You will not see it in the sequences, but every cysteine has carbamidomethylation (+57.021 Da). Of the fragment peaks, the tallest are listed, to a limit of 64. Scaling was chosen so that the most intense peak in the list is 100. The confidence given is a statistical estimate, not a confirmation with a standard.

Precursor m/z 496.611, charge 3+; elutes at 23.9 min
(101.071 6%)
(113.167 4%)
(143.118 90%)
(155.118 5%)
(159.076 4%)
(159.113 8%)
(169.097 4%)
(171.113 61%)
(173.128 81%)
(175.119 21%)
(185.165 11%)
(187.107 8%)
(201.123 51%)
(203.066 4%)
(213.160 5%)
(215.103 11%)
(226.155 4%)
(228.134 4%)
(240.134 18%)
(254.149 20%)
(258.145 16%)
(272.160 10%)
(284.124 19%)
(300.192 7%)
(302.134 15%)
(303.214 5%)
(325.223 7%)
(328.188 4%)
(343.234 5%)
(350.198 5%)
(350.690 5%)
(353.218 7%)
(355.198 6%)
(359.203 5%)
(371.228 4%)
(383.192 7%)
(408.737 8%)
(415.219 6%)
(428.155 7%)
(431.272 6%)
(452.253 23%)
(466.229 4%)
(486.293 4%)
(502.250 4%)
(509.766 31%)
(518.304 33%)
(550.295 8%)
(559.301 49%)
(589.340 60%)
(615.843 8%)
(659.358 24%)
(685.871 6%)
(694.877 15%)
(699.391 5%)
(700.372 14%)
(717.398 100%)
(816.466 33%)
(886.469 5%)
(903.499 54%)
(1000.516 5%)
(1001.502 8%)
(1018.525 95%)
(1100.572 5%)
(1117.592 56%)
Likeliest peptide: VASIVDSVQASQKR
Conf.: very strong, 99%
Mods: none
Formula: C62H110N20O22
Calculated monoisotopic mass: 1486.8104 Da
Matched intensity: 96%
Cleavages seen: 13 of 13
Protein: Caveolae-associated protein 4 (CAVIN4, Q5BKX8)
Position in protein: 40-53
Explained peaks: y1+ 175.119, y2+ 303.214, y3+ 431.272, y4+ 518.304, y5+ 589.340, y6+ 717.398, y6++ 359.203, y7+ 816.466, y7++ 408.737, y8+ 903.499, y8++ 452.253, y9+ 1018.525, y9++ 509.766, y10+ 1117.592, y10++ 559.301, y11++ 615.843, y12++ 659.358, y13++ 694.877, b2+ 171.113, b3+ 258.145, b4+ 371.228, y6-H2O+ 699.391, y6-NH3+ 700.372, y6-H2O++ 350.198, y6-NH3++ 350.690, y8-NH3+ 886.469, y9-H2O+ 1000.516, y9-NH3+ 1001.502, y10-NH3+ 1100.572, y10-H2O++ 550.295, y13-H2O++ 685.871, b3-H2O+ 240.134, b4-H2O+ 353.218, a2+ 143.118, a4+ 343.234, AS internal 159.076, SV-CO internal 159.113, SV-H2O internal 169.097, SI-CO internal 173.128, IV-CO internal 185.165, SV internal 187.107, SI internal 201.123, DS internal 203.066, IV internal 213.160, VD internal 215.103, VQ internal 228.134, ASI-H2O internal 254.149, ASI internal 272.160, VDS-H2O internal 284.124, SIV internal 300.192, VDS internal 302.134, IVD internal 328.188, SIVD internal 415.219, imm Q 101.071

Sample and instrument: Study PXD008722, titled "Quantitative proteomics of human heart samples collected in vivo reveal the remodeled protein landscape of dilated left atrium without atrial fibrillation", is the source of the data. Source species: Homo sapiens. Recorded for this sample: material: right atrium biopsy; clinical group: mitral valve regurgitation; fraction: 11. Protease used: trypsin. Data were collected with HCD fragmentation on Q Exactive.